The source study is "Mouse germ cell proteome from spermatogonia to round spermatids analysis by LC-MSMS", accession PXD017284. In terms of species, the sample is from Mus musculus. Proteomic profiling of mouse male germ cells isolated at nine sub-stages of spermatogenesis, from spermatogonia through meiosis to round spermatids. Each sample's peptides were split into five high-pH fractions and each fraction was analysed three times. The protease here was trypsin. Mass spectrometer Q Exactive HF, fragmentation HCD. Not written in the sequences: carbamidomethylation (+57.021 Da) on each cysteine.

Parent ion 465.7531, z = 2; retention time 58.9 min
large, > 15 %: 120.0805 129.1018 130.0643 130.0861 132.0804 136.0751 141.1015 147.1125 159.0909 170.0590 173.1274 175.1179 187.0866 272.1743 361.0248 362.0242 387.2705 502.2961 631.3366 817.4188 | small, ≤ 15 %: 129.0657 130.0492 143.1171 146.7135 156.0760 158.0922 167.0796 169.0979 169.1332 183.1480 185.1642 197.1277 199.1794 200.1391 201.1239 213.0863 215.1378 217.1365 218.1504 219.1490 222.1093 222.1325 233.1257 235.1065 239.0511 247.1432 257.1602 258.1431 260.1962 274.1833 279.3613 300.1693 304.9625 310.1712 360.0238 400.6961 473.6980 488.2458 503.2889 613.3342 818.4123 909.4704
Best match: LWEDIVR (prob. 0.99)
Calculated mass: 929.4971 Da | Error: -5.8 ppm | Explained intensity: 35% | Measured neutral mass: 929.492 Da | Stretches of unproven order: none
Fragment annotation: y1-NH3 (158.0922), W immonium (159.0909), y1 (175.1179), y2-NH3 (257.1602), a2 (272.1743), y2 (274.1833), b2 (300.1693), y3 (387.2705), y6-NH3++ (400.6961), y4 (502.2961), y5-H2O (613.3342), y5 (631.3366), y6 (817.4188)